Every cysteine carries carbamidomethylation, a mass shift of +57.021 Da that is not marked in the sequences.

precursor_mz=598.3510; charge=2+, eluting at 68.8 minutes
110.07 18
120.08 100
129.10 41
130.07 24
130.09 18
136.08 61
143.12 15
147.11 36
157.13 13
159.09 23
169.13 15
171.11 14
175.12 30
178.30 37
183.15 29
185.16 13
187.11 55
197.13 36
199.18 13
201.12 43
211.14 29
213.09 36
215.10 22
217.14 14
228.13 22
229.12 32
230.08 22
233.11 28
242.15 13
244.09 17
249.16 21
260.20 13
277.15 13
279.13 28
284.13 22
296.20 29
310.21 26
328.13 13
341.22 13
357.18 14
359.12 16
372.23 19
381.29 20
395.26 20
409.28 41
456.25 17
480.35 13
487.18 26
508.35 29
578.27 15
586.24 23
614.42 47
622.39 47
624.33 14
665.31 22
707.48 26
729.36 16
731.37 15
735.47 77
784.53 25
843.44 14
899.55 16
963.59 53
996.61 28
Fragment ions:
735.47	b8
963.59	b10
622.39	b7
409.28	b4
183.15	a2
211.14	b2
296.20	internal-PVV
508.35	b5
233.11	y2
310.21	b3
215.10	y2-18
228.13	internal-GGL
381.29	a4
395.26	internal-PVVV
341.22	internal-GGLL
480.35	a5
Assignment: LPVVVGGLLDVD
Probability: 0.99
Other possibilities: -
PTMs: none
Monoisotopic mass: 1194.6860 Da
Share of listed intensity explained: 29%
Backbone bonds with an ion: 7 of 11
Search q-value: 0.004
Measured neutral mass: 1194.687 Da
Peptide ends: one end was not made by the enzyme

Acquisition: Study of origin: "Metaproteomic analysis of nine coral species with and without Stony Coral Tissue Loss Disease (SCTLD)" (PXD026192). Sample conditions: organism: Dichocoenia stokesii; material: coral nubbin (tissue with skeleton). Enzyme: trypsin. Instrument: Orbitrap Fusion Lumos.